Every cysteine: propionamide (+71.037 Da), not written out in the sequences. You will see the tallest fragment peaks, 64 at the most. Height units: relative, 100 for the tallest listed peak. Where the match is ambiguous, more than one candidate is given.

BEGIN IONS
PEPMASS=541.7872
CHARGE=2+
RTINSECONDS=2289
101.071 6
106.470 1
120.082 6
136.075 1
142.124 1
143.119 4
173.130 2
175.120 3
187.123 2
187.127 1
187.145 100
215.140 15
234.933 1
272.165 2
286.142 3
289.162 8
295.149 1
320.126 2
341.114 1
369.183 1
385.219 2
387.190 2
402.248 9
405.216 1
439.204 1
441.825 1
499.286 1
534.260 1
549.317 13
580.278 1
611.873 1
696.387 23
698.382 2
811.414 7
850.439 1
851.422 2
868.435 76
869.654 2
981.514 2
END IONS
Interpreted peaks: 175.120 (y1+); 289.162 (y3+); 402.248 (y4+); 549.317 (y5+); 696.387 (y6+); 811.414 (y7+); 868.435 (y8+); 981.514 (y9+); 215.140 (b2+); 272.165 (b3+); 387.190 (b4+); 534.260 (b5+); 385.219 (y4-NH3+); 369.183 (b4-H2O+); 187.145 (a2+); 286.142 (internal LGD); 320.126 (internal GDF); 120.082 (immonium F)
Top candidate: TLGDFFLGGR
Confidence: high, 99%
Other possibilities: none
Monoisotopic mass: 1081.5556 Da | Backbone bonds with an ion: 8 of 9 | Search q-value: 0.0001 | Protein match: Solute:Na+ symporter, SSS family (SAMN02745219_02828, A0A1M6KAJ2) | Location: 26-35 | Neutral mass: 1081.560 Da

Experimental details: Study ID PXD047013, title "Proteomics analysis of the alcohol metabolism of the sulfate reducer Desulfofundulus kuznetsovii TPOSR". Taxonomy: Desulfofundulus sp. TPOSR. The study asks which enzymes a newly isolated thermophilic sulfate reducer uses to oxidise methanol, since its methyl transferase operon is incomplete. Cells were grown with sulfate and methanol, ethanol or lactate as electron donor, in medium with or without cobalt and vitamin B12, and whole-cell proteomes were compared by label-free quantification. The sample: strain: TPOSR (DSM 110707); genome: GCF_011393055.1; material: cells; treatment: lactate (20 mM) as electron donor; time: mid-exponential phase. For digestion, trypsin was used. Which instrument and fragmentation? Orbitrap Exploris 480 and HCD.